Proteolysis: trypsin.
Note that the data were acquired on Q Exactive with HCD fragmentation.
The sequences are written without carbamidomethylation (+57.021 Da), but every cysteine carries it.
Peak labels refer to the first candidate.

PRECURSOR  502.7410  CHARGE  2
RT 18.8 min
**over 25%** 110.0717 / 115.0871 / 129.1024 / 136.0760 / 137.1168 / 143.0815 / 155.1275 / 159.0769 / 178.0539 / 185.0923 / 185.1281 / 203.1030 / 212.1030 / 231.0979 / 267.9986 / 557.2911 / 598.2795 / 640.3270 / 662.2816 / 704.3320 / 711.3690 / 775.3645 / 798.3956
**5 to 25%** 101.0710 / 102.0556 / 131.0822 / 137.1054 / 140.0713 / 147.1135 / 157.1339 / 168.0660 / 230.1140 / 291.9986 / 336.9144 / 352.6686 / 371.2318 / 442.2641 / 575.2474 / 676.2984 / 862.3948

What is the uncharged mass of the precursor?
1003.467 Da, where the mass equals 2 times (m/z − 1.00728).

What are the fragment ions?
y1 = 185.1281; y3 = 371.2318; y4 = 442.2641; y5 = 557.2911; y6 = 704.3320; y6(2+) = 352.6686; y7 = 775.3645; y8 = 862.3948; b2 = 143.0815; b3 = 230.1140; y6-64 = 640.3270; y7-64 = 711.3690; y8-64 = 798.3956; b3-18 = 212.1030; a2 = 115.0871

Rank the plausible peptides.
AASAM[+15.9949]DAVSR[+10.0083]
Posterior probability: 0.99

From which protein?
Serine/threonine-protein phosphatase 6 regulatory subunit 2 (PPP6R2, O75170, Homo sapiens), residues 837 to 846.